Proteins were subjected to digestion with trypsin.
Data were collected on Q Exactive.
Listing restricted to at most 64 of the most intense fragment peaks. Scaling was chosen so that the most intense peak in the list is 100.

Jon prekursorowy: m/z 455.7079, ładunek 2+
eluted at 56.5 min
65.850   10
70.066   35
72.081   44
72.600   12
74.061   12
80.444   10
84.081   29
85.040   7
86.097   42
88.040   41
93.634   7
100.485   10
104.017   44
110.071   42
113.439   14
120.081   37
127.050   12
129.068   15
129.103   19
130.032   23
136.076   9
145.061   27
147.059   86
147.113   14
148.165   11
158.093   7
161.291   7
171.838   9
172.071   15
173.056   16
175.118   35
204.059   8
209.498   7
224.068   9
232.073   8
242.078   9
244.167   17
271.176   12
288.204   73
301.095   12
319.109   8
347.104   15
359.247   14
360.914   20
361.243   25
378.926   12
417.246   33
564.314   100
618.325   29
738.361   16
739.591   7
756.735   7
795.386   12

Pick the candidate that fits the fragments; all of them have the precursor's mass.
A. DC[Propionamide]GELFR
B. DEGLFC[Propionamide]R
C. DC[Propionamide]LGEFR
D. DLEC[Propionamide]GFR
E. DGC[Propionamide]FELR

Answer E: DGC[Propionamide]FELR.

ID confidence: good
Peak labels:
- 175.118: y1
- 288.204: y2
- 417.246: y3
- 564.314: y4
- 738.361: y5
- 795.386: y6
- 173.056: b2
- 347.104: b3
- 158.093: y1-17
- 271.176: y2-17
- 88.040: a1
- 145.061: a2
- 319.109: a3
- 232.073: internal-GC[Propionamide]
- 86.097: immonium L/I
- 120.081: immonium F